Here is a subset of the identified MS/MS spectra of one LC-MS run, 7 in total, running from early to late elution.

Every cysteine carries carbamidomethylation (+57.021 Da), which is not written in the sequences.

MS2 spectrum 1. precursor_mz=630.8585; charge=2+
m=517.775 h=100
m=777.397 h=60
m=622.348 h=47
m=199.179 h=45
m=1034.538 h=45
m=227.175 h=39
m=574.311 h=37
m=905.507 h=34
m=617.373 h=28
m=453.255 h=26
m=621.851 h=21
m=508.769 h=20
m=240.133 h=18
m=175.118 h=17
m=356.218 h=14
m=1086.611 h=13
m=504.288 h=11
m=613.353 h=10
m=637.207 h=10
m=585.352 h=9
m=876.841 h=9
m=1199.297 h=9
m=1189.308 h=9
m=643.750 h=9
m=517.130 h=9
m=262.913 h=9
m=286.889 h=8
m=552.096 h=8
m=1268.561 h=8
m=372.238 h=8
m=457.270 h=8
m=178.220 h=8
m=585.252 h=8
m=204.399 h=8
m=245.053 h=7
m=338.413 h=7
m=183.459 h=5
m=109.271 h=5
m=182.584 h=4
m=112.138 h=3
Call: LIEKCINSKR
Match confidence: very strong, 99%
Not ruled out: none close
Explained peaks: y_1 175.118, y_4 504.288, y_5 617.373, y_6 777.397, y_7 905.507, y_7^2 453.255, y_8 1034.538, y_8^2 517.775, y_9^2 574.311, b_2 227.175, b_3 356.218, b_9 1086.611, y_3-H2O 372.238, y_8-H2O^2 508.769, a_2 199.179, precursor-H2O^2 621.851, precursor-NH3^2 622.348

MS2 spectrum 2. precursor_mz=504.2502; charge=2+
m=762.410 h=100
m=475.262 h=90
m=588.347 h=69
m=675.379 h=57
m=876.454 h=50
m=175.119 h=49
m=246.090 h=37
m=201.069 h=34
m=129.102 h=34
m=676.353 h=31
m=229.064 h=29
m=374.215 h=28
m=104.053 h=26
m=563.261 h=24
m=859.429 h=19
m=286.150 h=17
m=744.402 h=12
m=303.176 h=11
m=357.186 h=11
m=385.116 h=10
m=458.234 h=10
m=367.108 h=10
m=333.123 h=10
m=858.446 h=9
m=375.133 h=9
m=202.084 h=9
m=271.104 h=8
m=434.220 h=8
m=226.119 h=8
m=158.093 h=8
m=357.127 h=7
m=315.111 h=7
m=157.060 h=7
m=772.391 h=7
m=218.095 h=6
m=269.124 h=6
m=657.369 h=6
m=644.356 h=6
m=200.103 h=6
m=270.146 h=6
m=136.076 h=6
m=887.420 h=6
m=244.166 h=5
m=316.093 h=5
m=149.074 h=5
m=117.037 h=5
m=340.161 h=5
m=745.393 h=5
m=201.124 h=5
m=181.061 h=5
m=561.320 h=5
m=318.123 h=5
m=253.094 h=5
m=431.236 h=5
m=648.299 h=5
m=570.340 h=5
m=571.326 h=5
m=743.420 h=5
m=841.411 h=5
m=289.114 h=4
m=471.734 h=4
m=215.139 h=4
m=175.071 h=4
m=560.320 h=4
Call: MNSSLTAQR
Match confidence: very strong, 99%
Not ruled out: none close
Explained peaks: y_1 175.119, y_2 303.176, y_3 374.215, y_4 475.262, y_5 588.347, y_6 675.379, y_7 762.410, y_8 876.454, b_2 246.090, b_3 333.123, y_1-NH3 158.093, y_2-NH3 286.150, y_3-NH3 357.186, y_4-NH3 458.234, y_5-H2O 570.340, y_5-NH3 571.326, y_6-H2O 657.369, y_7-H2O 744.402, y_8-H2O 858.446, y_8-NH3 859.429, b_2-NH3 229.064, b_3-H2O 315.111, b_3-NH3 316.093, a_2 218.095, SS-H2O internal 157.060, SS internal 175.071, AQ internal 200.103, SL internal 201.124, NS internal 202.084, LT internal 215.139, NSS-H2O internal 271.104, NSS internal 289.114, immonium M 104.053

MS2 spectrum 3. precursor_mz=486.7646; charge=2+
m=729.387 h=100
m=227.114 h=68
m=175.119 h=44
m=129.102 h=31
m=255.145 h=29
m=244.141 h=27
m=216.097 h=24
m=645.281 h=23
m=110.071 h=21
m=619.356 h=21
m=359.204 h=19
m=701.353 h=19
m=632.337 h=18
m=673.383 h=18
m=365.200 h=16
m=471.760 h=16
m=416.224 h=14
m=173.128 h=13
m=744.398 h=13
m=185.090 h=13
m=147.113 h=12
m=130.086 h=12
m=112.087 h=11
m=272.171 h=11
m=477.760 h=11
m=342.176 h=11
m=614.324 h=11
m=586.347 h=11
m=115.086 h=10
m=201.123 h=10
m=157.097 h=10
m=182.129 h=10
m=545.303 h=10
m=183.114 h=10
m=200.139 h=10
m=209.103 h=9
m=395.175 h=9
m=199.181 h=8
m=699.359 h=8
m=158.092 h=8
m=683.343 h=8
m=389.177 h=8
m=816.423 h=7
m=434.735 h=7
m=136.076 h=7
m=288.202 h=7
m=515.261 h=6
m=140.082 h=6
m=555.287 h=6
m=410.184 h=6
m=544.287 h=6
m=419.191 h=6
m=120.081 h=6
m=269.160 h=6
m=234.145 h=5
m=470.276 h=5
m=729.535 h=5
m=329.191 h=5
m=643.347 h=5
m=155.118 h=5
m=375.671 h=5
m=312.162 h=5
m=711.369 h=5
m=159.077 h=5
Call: SRPSSVSPR
Match confidence: very strong, 99%
Not ruled out: none close
Explained peaks: y_1 175.119, y_2 272.171, y_3 359.204, y_5 545.303, y_6 632.337, y_7 729.387, y_7^2 365.200, b_2 244.141, b_5 515.261, b_6 614.324, b_7 701.353, y_1-NH3 158.092, y_2-NH3 255.145, y_3-NH3 342.176, y_7-H2O 711.369, y_8-NH3^2 434.735, b_2-NH3 227.114, b_7-H2O 683.343, precursor-H2O^2 477.760, PS-CO internal 157.097, PS internal 185.090, immonium R-NH3 112.087

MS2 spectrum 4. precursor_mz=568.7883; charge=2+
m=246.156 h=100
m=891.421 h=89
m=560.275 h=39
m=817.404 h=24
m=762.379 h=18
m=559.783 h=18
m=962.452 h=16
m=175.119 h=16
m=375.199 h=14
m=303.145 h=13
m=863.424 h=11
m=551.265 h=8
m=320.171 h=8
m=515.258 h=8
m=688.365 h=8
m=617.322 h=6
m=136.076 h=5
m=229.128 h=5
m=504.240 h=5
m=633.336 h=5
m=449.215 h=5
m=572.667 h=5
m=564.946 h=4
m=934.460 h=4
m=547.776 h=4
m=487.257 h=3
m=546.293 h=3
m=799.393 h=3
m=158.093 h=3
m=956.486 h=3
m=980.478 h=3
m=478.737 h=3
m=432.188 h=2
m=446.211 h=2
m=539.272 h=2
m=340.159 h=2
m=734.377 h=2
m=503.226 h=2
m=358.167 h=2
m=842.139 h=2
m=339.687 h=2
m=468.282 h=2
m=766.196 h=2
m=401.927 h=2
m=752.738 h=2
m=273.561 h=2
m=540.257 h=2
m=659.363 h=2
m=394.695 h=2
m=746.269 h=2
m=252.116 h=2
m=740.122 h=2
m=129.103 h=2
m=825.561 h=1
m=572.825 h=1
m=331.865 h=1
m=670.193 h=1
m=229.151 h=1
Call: YREALEEAR
Match confidence: very strong, 99%
Not ruled out: none close
Explained peaks: y_1 175.119, y_2 246.156, y_3 375.199, y_4 504.240, y_5 617.322, y_6 688.365, y_7 817.404, y_8^2 487.257, b_2 320.171, b_3 449.215, b_5 633.336, b_6 762.379, b_7 891.421, b_7^2 446.211, b_8 962.452, y_1-NH3 158.093, y_2-NH3 229.128, y_3-NH3 358.167, y_7-H2O 799.393, y_8-NH3 956.486, y_8-NH3^2 478.737, b_2-NH3 303.145, b_3-NH3 432.188, b_4-NH3 503.226, b_4-NH3^2 252.116, a_7 863.424, a_8 934.460, precursor-H2O^2 559.783, precursor-NH3^2 560.275, immonium Y 136.076

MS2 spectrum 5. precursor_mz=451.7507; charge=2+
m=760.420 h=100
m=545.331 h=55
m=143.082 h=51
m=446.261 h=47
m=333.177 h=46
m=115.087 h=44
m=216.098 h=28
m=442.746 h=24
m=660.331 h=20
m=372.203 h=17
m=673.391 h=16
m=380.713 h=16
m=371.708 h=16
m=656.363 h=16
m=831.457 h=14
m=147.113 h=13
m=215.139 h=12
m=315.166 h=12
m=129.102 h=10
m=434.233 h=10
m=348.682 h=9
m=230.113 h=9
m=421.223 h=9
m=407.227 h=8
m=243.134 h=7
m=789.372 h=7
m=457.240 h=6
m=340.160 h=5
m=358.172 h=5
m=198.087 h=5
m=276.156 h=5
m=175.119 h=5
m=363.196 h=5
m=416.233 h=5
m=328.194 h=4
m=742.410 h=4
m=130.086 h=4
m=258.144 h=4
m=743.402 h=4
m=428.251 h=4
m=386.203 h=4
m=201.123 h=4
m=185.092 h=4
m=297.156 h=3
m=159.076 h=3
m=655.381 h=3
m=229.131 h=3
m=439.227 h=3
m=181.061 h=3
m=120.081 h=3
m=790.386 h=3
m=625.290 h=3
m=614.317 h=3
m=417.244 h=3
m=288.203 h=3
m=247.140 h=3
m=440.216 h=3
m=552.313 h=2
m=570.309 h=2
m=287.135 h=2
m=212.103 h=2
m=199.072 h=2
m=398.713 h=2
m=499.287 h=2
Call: AASQVLGEK
Match confidence: very strong, 99%
Not ruled out: none close
Explained peaks: y_1 147.113, y_2 276.156, y_3 333.177, y_4 446.261, y_5 545.331, y_6 673.391, y_7 760.420, y_7^2 380.713, y_8 831.457, y_8^2 416.233, b_2 143.082, b_3 230.113, b_4 358.172, b_5 457.240, y_1-H2O 129.102, y_1-NH3 130.086, y_2-H2O 258.144, y_3-H2O 315.166, y_4-H2O 428.251, y_6-H2O 655.381, y_6-NH3 656.363, y_6-H2O^2 328.194, y_7-H2O 742.410, y_7-H2O^2 371.708, y_7-NH3^2 372.203, y_8-H2O^2 407.227, b_3-H2O 212.103, b_4-H2O 340.160, b_5-H2O 439.227, b_5-NH3 440.216, b_6-H2O 552.313, a_2 115.087, precursor-H2O^2 442.746, AS internal 159.076, SQ-H2O internal 198.087, SQ internal 216.098, ASQ internal 287.135, ASQV internal 386.203

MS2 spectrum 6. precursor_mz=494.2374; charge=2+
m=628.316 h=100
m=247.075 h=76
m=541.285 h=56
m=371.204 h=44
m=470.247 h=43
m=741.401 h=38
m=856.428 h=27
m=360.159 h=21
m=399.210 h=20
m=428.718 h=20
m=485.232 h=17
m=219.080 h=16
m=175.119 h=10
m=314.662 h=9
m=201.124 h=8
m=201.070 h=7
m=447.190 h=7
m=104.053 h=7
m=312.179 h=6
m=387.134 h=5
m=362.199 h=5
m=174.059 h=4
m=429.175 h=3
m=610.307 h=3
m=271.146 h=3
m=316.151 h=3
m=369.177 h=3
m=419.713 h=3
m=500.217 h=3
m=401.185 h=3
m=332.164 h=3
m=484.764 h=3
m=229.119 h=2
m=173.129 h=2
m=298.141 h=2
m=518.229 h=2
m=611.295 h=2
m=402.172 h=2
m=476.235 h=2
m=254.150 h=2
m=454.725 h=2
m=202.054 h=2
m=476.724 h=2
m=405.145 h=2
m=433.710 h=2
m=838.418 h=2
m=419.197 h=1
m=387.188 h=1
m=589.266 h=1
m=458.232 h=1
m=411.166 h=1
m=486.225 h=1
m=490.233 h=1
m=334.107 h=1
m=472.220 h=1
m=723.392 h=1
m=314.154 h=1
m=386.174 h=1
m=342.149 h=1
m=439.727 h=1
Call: MDLSAASHR
Match confidence: very strong, 99%
Not ruled out: none close
Explained peaks: y_1 175.119, y_2 312.179, y_3 399.210, y_4 470.247, y_5 541.285, y_5^2 271.146, y_6 628.316, y_6^2 314.662, y_7 741.401, y_7^2 371.204, y_8 856.428, y_8^2 428.718, b_2 247.075, b_3 360.159, b_4 447.190, b_5 518.229, b_6 589.266, y_6-H2O 610.307, y_6-NH3 611.295, y_7-H2O 723.392, y_7-H2O^2 362.199, y_8-H2O 838.418, y_8-H2O^2 419.713, b_3-H2O 342.149, b_5-H2O 500.217, a_2 219.080, a_3 332.164, a_4 419.197, a_5 490.233, precursor-H2O^2 485.232, LS-CO internal 173.129, LS internal 201.124, DL internal 229.119, DLS-H2O internal 298.141, DLS internal 316.151, DLSA internal 387.188, immonium M 104.053

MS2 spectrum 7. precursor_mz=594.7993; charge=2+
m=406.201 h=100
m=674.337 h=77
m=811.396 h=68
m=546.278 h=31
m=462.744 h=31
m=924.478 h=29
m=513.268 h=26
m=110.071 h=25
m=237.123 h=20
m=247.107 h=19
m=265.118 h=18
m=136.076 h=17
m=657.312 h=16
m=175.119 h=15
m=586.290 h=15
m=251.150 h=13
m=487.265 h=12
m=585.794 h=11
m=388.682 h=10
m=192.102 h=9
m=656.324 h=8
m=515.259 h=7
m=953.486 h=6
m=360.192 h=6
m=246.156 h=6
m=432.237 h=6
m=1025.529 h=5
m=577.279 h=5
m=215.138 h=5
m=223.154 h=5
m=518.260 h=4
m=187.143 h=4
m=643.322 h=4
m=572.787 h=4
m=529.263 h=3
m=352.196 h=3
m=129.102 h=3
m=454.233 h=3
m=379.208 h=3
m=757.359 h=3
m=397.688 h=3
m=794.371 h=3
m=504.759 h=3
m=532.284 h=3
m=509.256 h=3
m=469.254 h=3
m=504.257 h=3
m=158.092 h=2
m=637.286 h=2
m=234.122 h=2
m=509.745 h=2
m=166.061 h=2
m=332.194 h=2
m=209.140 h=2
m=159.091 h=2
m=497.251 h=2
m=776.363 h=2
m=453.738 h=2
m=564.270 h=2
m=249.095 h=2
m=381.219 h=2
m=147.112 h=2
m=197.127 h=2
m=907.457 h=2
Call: YTLHQNWAR
Match confidence: very strong, 99%
Not ruled out: none close
Explained peaks: y_1 175.119, y_2 246.156, y_3 432.237, y_4 546.278, y_5 674.337, y_6 811.396, y_6^2 406.201, y_7 924.478, y_7^2 462.744, y_8 1025.529, y_8^2 513.268, b_2 265.118, b_4 515.259, b_5 643.322, b_6 757.359, y_1-NH3 158.092, y_5-NH3 657.312, y_6-NH3 794.371, y_6-NH3^2 397.688, y_7-NH3 907.457, y_7-NH3^2 454.233, y_8-H2O^2 504.257, y_8-NH3^2 504.759, b_2-H2O 247.107, b_3-H2O 360.192, b_4-H2O 497.251, a_2 237.123, a_4 487.265, precursor-H2O^2 585.794, precursor-NH3^2 586.290, TL-CO internal 187.143, TL-H2O internal 197.127, TL internal 215.138, LH-CO internal 223.154, LH internal 251.150, TLH internal 352.196, LHQ internal 379.208, immonium H 110.071, immonium Y 136.076, immonium W 159.091

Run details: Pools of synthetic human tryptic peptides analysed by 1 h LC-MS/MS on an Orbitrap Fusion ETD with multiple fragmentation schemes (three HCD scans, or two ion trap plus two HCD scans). Sample details: run type: standard. Fragment ions were generated by HCD. Origin: chemical peptide synthesis.